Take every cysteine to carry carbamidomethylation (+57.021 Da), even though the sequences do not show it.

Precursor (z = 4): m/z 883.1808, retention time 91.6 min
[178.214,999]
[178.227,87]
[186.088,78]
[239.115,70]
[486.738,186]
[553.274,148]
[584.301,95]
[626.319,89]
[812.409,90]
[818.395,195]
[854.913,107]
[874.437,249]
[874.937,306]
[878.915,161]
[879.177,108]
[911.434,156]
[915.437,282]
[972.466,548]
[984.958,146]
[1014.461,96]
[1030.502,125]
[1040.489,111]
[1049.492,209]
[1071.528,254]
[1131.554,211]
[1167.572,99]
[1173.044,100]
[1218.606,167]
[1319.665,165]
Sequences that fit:
#1 EGETKAVDTVHTPEAAANFELTFVGPQHAGSYR - highly likely
Modified residues: none
Calculated mass: 3528.6910 Da
Backbone bonds with an ion: 13 of 32
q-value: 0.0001
Measured neutral mass: 3528.694 Da
Peaks accounted for: 186.09 = internal AN | 239.12 = internal HT | 486.74 = y9^2 | 553.27 = y5 | 818.40 = y7 | 854.91 = y15^2 | 878.92 = precursor-NH3^4 | 911.43 = b18^2 | 915.44 = y8 | 972.47 = y9 | 984.96 = b19^2 | 1030.50 = b10 | 1040.49 = b20-H2O^2 | 1049.49 = b20^2 | 1071.53 = y10 | 1131.55 = y21^2 | 1167.57 = b11 | 1218.61 = y11 | 1319.67 = y12

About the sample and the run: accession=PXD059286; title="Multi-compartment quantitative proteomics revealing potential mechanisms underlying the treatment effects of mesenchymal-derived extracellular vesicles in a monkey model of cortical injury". Species of origin: Macaca mulatta. Conditions of this sample: material: depleted plasma; health: cortical injury of primary motor cortex; time: 14 days after injury (before second infusion). The proteins underwent trypsin digestion. Note that the data were acquired on Orbitrap Fusion Lumos with HCD fragmentation.